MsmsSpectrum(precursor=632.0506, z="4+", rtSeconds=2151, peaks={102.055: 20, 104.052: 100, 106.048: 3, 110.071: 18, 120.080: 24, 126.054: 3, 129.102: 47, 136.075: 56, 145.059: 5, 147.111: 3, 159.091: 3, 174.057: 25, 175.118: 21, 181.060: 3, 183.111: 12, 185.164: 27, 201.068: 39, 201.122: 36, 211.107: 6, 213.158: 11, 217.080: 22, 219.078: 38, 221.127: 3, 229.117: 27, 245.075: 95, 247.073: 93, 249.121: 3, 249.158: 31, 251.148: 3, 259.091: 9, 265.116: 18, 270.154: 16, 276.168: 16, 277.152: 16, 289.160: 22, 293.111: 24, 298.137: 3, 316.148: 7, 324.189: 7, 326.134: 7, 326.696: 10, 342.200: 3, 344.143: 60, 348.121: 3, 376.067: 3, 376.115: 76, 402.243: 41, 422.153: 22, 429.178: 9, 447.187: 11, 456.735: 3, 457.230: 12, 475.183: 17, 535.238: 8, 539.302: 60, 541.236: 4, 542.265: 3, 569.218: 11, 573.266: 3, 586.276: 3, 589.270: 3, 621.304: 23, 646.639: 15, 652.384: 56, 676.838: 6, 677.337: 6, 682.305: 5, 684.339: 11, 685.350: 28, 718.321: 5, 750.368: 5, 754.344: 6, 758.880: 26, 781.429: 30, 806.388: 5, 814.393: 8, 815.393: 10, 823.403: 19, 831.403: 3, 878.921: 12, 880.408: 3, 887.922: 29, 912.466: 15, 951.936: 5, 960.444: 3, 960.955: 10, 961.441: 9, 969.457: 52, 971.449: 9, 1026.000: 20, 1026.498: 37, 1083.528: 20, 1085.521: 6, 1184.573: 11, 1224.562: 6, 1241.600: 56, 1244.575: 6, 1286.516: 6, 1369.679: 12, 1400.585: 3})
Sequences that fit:
1. MDEVIYEEFKGTGNMELHLNR [99%]
Modified residues: none; Calculated mass: 2524.1726 Da; Precursor mass error: +0.3 ppm; Bond coverage: 19 of 20; Taxon: Vibrio cholerae; Precursor neutral mass: 2524.173 Da; Residues the ladder does not order: M1-D2
Peak identities:
y1 175.118
y2 289.160
y3 402.243
y4 539.302
y4++ 270.154
y5 652.384
y5++ 326.696
y6 781.429
y7 912.466
y7++ 456.735
y8 1026.498
y9 1083.528
y9++ 542.265
y10 1184.573
y11 1241.600
y11++ 621.304
y12 1369.679
y12++ 685.350
y12+++ 457.230
y13++ 758.880
y14++ 823.403
y15++ 887.922
y16++ 969.457
y16+++ 646.639
y17++ 1026.000
y17+++ 684.339
b2 247.073
b3 376.115
b4 475.183
y11-NH3 1224.562
y12-NH3++ 676.838
y13-NH3++ 750.368
y14-H2O++ 814.393
y15-H2O++ 878.921
y16-H2O++ 960.444
a2 219.078
a3 348.121
a4 447.187
int VI-CO 185.164
int EV-CO 201.122
int EV-H2O 211.107
int VI 213.158
int DE-CO 217.080
int EV 229.117
int DE 245.075
int IY-CO 249.158
int LH 251.148
int EE 259.091
int YE-CO 265.116
int FK 276.168
int IY 277.152
int YE 293.111
int EVI-H2O 324.189
int DEV-H2O 326.134
int EVI 342.200
int DEV 344.143
int YEE 422.153
int IYEE 535.238
int YEEF 569.218
imm. E 102.055
imm. M 104.052
imm. H 110.071
imm. F 120.080
imm. Y 136.075
y12-NH3++ isotope 677.337

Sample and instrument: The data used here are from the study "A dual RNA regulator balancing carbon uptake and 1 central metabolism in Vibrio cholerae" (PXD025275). Sample species: Vibrio cholerae O1 biovar El Tor str. N16961. The sample: material: cell lysate immunoprecipitate; genotype: wild type with SPA-tagged vcdP over-expression plasmid; treatment: anti-FLAG pull-down; medium: LB; time: mid-log phase. The proteins underwent trypsin digestion. Data were collected with HCD fragmentation on Q Exactive Plus.